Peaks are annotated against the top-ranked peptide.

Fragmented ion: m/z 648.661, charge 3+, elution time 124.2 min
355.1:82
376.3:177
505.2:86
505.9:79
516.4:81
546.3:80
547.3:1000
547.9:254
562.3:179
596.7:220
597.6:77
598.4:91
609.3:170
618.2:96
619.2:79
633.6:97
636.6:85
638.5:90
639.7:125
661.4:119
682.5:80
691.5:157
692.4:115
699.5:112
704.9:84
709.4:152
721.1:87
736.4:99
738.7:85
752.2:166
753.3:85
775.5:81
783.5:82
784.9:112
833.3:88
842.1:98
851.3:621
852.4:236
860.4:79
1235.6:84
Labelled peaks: y8 2+ = 547.3; b7 = 851.3; b7 M+1 = 852.4; y9 2+ = 596.7; y3 = 562.3; y1 = 376.3; b11-H2O 2+ = 609.3; b6 = 752.2; y4 = 709.4; y10 2+ = 661.4; b14 2+ = 784.9; b11 2+ = 618.2; b7-H2O = 833.3; y2 = 505.2; b6 M+1 = 753.3; y11 2+ = 704.9; b11 = 1235.6; y4 2+ = 355.1; b9-H2O 2+ = 516.4
Call: IDC[Carbamidomethyl]FSEVPTSVFGEK[TMT6plex] (99%)
PTMs: carbamidomethylation on C3 and a TMT 6/10/11-plex tag on K15
Chemical formula: C84[13C]4H135N18[15N]O28S
Calculated monoisotopic mass: 1942.9549 Da
Share of listed intensity explained: 64%
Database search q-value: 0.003
Protein match: Nucleolar protein 56 (NOP56, O00567)
Protein positions: 382-396
Measured neutral mass: 1942.961 Da
Residues whose order the peaks leave open: I1-F4, P8-V11

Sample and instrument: The sample comes from Homo sapiens. The proteins underwent trypsin digestion. Mass spectrometer: Orbitrap Fusion. Fragmentation method: CID. Expect fragment mass errors of up to 0.5 m/z.